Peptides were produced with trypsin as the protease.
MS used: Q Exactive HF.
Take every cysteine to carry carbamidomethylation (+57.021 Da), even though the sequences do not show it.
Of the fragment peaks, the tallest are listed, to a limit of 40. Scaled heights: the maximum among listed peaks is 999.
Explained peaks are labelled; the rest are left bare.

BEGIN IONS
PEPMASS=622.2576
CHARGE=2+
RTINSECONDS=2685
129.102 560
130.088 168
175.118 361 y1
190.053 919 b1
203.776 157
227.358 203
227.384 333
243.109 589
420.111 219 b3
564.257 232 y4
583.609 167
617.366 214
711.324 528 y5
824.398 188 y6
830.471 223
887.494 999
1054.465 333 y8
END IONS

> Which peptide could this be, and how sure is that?
(+42.01)-M(+15.99)DDIFTQCR, probability 0.99

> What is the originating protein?
Scaffold protein ILK (ILK, Q13418), residues 1 to 9.

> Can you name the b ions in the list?
b1 and b3.

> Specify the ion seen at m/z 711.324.
m/z 711.324 = y5; the last 5 residues (FTQCR), charge 1+.

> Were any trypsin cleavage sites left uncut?
No site was missed.